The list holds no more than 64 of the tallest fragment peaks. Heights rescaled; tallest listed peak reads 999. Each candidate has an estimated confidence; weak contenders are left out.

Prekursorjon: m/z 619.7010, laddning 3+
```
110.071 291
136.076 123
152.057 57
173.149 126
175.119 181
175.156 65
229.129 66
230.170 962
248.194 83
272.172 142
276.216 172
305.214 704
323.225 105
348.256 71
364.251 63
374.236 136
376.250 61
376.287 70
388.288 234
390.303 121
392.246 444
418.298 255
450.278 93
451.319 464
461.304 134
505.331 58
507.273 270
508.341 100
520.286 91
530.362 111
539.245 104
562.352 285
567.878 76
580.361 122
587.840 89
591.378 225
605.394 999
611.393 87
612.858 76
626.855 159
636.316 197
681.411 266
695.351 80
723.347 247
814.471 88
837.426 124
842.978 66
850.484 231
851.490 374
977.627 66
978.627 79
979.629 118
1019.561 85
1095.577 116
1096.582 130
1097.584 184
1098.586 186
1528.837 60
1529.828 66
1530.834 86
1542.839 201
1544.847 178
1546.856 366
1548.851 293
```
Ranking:
1. [TMTpro]-SDESPK[TMTpro]PGK[TMTpro] - near certain, 99%
Modified residues: a TMTpro tag on the N-terminus, a TMTpro tag on K6 and a TMTpro tag on K9; Molecular formula: C63[13C]21H140N14[15N]6O25; Monoisotopic mass: 1856.0825 Da; Precursor mass error: -0.7 ppm; Bonds covered: 7 of 8; Protein match: Anillin (ANLN, Q9NQW6); Location: 639-647; Observed mass: 1856.081 Da; Order not shown by the fragments: P5-K6
Ions assigned: 305.214: cleaved tag; 364.251: a1; 392.246: b1; 451.319: y1; 507.273: b2; 508.341: y2; 567.878: y5^2+; 605.394: y3; 611.393: y6^2+; 626.855: b6^2+; 636.316: b3; 695.351: a4; 723.347: b4

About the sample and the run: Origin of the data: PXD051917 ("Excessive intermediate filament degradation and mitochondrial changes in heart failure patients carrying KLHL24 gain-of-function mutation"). Sample from Homo sapiens. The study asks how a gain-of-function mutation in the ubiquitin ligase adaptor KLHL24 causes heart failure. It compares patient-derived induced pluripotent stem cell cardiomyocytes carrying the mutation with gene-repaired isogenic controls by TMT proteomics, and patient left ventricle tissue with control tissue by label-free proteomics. Cardiomyocytes were lysed in SDS, reduced, alkylated, digested with trypsin, labelled with TMTpro, pooled and split into 20 high-pH fractions. FFPE heart tissue was digested label-free. Both were run on nanoLC C18 with Orbitrap Exploris 480 DDA. Proteins were cut into peptides with trypsin. Note that the data were acquired on Orbitrap Exploris 480 with HCD fragmentation.